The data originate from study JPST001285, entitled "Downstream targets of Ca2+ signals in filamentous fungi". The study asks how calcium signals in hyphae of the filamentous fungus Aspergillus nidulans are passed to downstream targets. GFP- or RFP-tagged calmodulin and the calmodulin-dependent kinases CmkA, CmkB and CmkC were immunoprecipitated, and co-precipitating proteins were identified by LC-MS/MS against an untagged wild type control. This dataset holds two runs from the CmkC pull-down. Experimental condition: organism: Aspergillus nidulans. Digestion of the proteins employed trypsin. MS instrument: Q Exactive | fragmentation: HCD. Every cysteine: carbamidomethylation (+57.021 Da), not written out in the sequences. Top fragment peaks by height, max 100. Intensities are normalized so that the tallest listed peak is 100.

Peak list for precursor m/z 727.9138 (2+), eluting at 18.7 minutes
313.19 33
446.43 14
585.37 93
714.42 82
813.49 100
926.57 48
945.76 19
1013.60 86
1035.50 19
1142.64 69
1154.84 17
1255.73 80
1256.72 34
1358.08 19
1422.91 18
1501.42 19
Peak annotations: [(585.37, "y(5)"), (714.42, "y(6) +E"), (813.49, "y(7) +V"), (926.57, "y(8) +L"), (1013.60, "y(9) +S"), (1142.64, "y(10) +E"), (1255.73, "y(11) +L"), (313.19, "b(3) +AQL")]
Sequence: AQLESLVEPLISR
Confidence in the match: firm
Formula: C64H111N17O21
Calculated mass: 1453.8140 Da
Precursor error: -0.7 ppm
Share of listed intensity explained: 79%
Observed mass: 1453.813 Da
Residues the ladder does not order: A1-Q2, P9-R13